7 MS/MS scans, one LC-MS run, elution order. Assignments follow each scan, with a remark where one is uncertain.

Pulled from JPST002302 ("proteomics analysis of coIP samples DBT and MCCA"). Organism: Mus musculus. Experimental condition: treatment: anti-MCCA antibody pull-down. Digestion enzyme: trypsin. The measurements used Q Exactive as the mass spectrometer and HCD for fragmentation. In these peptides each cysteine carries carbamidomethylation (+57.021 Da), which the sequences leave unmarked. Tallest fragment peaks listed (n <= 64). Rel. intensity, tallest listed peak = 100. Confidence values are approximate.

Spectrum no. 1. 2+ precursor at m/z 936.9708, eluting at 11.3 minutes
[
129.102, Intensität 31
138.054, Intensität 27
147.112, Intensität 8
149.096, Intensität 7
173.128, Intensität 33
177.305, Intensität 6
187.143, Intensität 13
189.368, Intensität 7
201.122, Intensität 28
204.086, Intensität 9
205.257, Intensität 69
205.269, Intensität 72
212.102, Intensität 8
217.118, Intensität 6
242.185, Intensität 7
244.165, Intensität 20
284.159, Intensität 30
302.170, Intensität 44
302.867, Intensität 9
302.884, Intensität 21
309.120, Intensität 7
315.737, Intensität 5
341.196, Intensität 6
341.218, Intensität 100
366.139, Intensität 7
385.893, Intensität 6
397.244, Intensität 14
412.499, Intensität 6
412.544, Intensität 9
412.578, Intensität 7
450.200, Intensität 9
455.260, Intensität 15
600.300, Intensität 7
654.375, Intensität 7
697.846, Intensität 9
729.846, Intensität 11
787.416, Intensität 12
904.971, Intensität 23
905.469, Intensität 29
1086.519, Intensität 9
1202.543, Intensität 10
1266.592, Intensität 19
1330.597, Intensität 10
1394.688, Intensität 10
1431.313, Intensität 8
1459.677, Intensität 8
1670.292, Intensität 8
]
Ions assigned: y1 +K (147.112), y2 +P (244.165), y3 +P (341.218), y4 +N (455.260), y9 (1086.519), y11 +ED (1330.597), y12 2+ +K (729.846), b2 +TV (201.122), b3 +T (302.170), b7 (787.416), y1-H2O (129.102), y11-CH4SO (1266.592), y12-CH4SO (1394.688), y12-CH4SO 2+ (697.846), b3-H2O (284.159), b4-H2O (397.244), b6-H2O (654.375), a2 (173.128), precursor-CH4SO 2+ (904.971), int(NP) (212.102), int(IK) (242.185), precursor-CH4SO 2+ isotope (905.469)
Candidate sequences:
1) TVTIKEDQVM(+15.99)QQ(+0.98)NPPK (0.35)
2) TVTIKEDQVM(+15.99)Q(+0.98)QNPPK (0.35)
3) TVTIKEDQ(+0.98)VM(+15.99)QQNPPK (0.25)
From protein: Myosin-6 (Myh6, Q02566); Species: Mus musculus

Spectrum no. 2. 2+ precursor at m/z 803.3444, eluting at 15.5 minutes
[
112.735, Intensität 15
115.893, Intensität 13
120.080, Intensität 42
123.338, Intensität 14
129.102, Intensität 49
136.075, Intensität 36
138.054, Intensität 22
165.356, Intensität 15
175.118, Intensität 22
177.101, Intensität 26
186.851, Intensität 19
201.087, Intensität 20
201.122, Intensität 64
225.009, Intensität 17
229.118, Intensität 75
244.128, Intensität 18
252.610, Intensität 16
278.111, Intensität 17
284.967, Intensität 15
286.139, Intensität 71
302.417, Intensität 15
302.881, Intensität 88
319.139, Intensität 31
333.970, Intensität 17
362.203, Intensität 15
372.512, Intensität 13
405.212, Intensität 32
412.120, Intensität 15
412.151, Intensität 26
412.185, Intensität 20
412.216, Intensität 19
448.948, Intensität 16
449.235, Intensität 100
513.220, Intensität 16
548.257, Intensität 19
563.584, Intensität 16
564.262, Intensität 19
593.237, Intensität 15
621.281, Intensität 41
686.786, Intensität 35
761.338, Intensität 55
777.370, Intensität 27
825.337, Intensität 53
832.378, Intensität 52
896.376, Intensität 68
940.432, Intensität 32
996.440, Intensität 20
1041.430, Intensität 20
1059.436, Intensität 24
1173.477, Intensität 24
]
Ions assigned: y3 +TNK (362.203), y4 +S (449.235), y5 +N(+0.98) (564.262), y6 +G (621.281), y8 +GM(+15.99) (825.337), y9 +A (896.376), y10 +Y (1059.436), y11 +N (1173.477), b2 +VE (229.118), b3 +G (286.139), y1-H2O (129.102), y2-NH3 (244.128), y8-CH4SO (761.338), y9-CH4SO (832.378), y10-H2O (1041.430), a2 (201.122), int(NY) (278.111), int(GFN) (319.139), Imm-F (120.080), Imm-Y (136.075)
Candidate sequences:
1) VEGFNYAGM(+15.99)GN(+0.98)STNK (0.98)
Mods: oxidation on M9 and deamidation on N11; Precursor error: -2.1 ppm; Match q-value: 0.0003; From protein: ATP-dependent RNA helicase A (Dhx9, O70133); Species: Mus musculus

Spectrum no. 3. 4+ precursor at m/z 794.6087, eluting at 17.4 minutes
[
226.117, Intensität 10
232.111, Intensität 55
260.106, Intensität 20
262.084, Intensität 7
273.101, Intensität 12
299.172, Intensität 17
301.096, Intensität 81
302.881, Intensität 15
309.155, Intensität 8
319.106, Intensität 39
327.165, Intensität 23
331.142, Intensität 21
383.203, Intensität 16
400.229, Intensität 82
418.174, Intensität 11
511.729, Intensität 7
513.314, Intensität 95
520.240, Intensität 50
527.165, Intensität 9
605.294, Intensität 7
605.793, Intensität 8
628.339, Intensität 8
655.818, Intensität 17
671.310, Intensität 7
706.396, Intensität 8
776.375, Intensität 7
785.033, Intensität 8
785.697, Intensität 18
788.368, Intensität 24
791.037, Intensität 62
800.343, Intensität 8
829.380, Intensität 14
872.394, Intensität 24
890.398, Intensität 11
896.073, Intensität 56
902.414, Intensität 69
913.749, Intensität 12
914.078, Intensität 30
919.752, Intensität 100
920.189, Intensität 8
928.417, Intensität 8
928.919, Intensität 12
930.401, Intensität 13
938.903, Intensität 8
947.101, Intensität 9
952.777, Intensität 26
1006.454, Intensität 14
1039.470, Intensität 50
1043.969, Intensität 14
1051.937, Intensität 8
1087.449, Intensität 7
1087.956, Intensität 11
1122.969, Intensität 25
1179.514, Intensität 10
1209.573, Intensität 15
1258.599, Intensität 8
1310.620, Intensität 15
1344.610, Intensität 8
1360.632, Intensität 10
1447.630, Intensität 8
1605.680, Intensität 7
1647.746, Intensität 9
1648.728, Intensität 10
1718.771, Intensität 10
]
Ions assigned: y3 +PQR (400.229), y4 +I (513.314), y5 +D (628.339), y6 +C (788.368), y7 +N (902.414), y8 +H (1039.470), y8 2+ (520.240), y10 +GL (1209.573), y10 2+ (605.294), y11 +T (1310.620), y11 2+ (655.818), y15 2+ (938.903), y17 2+ +PI (1043.969), y19 3+ +QR (791.037), y20 3+ +D (829.380), y21 3+ +E (872.394), y22 3+ +A (896.073), y23 3+ +A (919.752), y24 3+ +V (952.777), b3 +GTC (319.106), b4 +V (418.174), y3-NH3 (383.203), y8-NH3 2+ (511.729), b3-H2O (301.096), int(PQ) (226.117), int(CV-CO) (232.111), int(CV) (260.106), int(TC) (262.084), int(CVA) (331.142), int(HNCD) (527.165), y10 2+ isotope (605.793)
Candidate sequences:
1) GTCVAAEDQRPINYCETGLHNCDIPQR with an M+1 precursor (0.90)
Mods: only the fixed ones; From protein: Nidogen-1 (Nid1, P10493); Species: Mus musculus

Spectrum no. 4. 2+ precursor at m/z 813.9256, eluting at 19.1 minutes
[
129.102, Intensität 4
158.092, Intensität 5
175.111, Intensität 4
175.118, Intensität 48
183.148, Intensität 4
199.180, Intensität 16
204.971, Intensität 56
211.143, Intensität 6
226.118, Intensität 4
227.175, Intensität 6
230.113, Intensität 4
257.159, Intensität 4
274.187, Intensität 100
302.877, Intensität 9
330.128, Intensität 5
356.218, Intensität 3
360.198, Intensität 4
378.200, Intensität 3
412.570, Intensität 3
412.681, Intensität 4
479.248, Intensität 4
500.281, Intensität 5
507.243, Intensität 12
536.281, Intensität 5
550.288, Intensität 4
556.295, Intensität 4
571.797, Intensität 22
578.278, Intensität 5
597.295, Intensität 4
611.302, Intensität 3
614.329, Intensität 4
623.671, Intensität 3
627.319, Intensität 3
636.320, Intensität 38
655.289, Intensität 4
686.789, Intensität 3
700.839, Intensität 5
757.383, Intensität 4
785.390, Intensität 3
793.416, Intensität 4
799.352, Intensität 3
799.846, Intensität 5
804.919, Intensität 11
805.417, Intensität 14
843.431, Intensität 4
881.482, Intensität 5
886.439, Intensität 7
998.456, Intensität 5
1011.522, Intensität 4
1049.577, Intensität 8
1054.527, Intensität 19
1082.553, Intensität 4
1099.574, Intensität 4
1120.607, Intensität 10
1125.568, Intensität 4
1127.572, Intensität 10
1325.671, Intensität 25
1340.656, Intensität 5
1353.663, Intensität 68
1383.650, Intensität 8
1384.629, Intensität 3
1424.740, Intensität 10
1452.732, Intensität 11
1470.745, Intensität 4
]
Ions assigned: y1 +R (175.118), y2 +V (274.187), y4 +PE (500.281), y5 +N (614.329), y8 +PGI (881.482), y10 +PA (1049.577), y11 +A (1120.607), y13 2+ +E(+21.98)E (700.839), y14 2+ +I (757.383), b2 +II (227.175), b3 +E(+21.98) (378.200), b4 +E (507.243), b5 +A (578.278), b11 (1127.572), b13 +PE (1353.663), b14 +V (1452.732), y1-NH3 (158.092), y2-NH3 (257.159), y5-NH3 (597.295), y13-NH3 (1383.650), a2 (199.180), a4 (479.248), a11 (1099.574), a13 (1325.671), a14 (1424.740), precursor-H2O 2+ (804.919), precursor-NH3 2+ (805.417), int(APG) (226.118)
Candidate sequences:
1) IIEEAPAPGINPEVR with a sodium ion in place of a proton (+21.982 Da); the site is not settled (0.90)
From protein: Methylcrotonoyl-CoA carboxylase subunit alpha, mitochondrial (Mccc1, Q99MR8); Species: Mus musculus

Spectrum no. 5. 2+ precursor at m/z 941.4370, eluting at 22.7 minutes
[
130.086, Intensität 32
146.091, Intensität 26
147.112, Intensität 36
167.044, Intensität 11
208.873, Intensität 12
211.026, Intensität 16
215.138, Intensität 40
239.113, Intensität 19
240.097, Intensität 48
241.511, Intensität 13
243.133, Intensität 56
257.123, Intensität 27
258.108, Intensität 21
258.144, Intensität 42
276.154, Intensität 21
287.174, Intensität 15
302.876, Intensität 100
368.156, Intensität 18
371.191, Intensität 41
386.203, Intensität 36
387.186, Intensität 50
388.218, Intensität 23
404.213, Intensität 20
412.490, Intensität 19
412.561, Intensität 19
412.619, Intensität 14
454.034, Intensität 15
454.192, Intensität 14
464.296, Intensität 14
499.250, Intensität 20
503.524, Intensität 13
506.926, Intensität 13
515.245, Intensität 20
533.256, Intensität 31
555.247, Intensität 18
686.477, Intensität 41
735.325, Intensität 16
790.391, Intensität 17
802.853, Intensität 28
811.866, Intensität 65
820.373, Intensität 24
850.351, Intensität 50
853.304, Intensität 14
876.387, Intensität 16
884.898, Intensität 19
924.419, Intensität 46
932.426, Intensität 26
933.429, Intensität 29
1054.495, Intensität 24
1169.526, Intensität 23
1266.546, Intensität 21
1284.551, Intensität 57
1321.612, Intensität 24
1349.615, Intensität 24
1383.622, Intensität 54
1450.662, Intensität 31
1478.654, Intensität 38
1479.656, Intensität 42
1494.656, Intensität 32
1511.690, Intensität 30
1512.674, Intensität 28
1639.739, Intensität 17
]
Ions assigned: y1 +K (147.112), y2 +E (276.154), y3 +Q (404.213), y4 +E (533.256), y7 +GSL (790.391), y9 +LE(+21.98) (1054.495), y10 +D (1169.526), y11 +D (1284.551), y12 +V (1383.622), y13 +Q (1511.690), y14 +Q (1639.739), y14 2+ (820.373), y15 2+ +E (884.898), b2 +LE (243.133), b3 +Q (371.191), b4 +Q (499.250), b12 (1349.615), b13 +E (1478.654), y1-NH3 (130.086), y2-H2O (258.144), y3-H2O (386.203), y3-NH3 (387.186), y4-H2O (515.245), y11-H2O (1266.546), y13-NH3 (1494.656), y14-NH3 2+ (811.866), y15-NH3 2+ (876.387), a2 (215.138), a12 (1321.612), a13 (1450.662), precursor-H2O 2+ (932.426), int(EQ-H2O) (240.097), int(QQ) (257.123), int(EQ) (258.108), b13 isotope (1479.656)
Candidate sequences:
1) LEQQVDDLEGSLEQEK with a sodium ion in place of a proton (+21.982 Da) (unlocalised) (0.90)

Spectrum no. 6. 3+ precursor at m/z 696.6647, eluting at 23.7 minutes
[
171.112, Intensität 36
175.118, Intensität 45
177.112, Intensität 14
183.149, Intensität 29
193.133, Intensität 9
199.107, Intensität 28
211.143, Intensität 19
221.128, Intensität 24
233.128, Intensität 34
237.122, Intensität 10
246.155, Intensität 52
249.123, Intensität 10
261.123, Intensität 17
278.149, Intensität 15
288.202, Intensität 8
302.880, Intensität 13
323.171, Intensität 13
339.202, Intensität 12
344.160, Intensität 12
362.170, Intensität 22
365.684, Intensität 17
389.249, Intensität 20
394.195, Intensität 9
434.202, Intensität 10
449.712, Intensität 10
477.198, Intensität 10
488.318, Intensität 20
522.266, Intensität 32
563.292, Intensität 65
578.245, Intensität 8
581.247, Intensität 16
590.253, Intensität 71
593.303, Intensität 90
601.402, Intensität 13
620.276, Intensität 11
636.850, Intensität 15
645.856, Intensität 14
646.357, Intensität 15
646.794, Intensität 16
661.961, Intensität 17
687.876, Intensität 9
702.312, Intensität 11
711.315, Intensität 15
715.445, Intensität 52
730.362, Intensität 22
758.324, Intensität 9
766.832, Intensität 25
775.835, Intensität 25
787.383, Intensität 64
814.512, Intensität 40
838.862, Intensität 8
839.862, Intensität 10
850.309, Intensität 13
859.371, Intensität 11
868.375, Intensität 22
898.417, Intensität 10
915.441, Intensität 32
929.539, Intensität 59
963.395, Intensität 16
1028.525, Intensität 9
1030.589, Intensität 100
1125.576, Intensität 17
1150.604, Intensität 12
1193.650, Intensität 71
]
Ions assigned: y1 +R (175.118), y2 +A (246.155), y4 +FE (522.266), y5 +A (593.303), y6 +H (730.362), y6 2+ (365.684), y7 +G (787.383), y7 2+ (394.195), y8 +Q (915.441), y9 +L (1028.525), y10 +P (1125.576), y10 2+ (563.292), b2 +IP (211.143), b7 (850.309), b8 +I (963.395), y8-NH3 (898.417), y8-NH3 2+ (449.712), b2-H2O (193.133), a2 (183.149), int(PLQ) (339.202)
Candidate sequences:
1) IPLSQEEIPLQGHAFEAR + an iron(III) ion in place of three protons (+52.911 Da) (site open) (0.90)
From protein: Methylcrotonoyl-CoA carboxylase subunit alpha, mitochondrial (Mccc1, Q99MR8); Species: Mus musculus

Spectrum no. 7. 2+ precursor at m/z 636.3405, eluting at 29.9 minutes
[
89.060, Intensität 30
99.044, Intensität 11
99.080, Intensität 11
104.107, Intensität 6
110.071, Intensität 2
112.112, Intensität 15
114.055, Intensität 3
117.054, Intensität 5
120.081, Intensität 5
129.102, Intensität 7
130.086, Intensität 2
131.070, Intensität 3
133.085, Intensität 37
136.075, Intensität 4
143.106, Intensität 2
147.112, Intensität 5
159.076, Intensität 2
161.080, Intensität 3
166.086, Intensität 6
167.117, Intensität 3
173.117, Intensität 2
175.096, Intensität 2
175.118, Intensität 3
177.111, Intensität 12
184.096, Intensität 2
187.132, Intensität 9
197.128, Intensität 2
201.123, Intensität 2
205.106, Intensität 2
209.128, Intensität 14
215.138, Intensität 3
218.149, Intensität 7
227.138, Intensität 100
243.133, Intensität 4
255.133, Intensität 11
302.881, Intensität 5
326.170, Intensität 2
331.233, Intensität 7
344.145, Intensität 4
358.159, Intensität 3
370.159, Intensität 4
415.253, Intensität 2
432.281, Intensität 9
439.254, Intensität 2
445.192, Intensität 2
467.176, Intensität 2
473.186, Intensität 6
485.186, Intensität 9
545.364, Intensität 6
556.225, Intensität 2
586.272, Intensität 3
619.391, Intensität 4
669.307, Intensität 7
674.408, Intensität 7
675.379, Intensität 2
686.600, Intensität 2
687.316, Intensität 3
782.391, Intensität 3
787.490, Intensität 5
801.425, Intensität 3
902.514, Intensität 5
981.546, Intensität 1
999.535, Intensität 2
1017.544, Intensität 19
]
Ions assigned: y1 +K (147.112), y2 +A (218.149), y3 +L (331.233), y4 +T (432.281), y5 +L (545.364), y6 +E (674.408), y7 +L (787.490), y8 +D (902.514), y9 +D (1017.544), b2 +(+26.02)-DI (255.133), b3 +D (370.159), b4 +D (485.186), y1-H2O (129.102), y1-NH3 (130.086), y2-NH3 (201.123), y4-NH3 (415.253), y9-H2O (999.535), b4-H2O (467.176), a1 (114.055), a2 (227.138), int(LT-H2O) (197.128), int(LT) (215.138), int(LE) (243.133), int(IDD) (344.145), int(DLE) (358.159), int(DDLE) (473.186)
Candidate sequences:
1) (+26.02)-DIDDLELTLAK (0.80)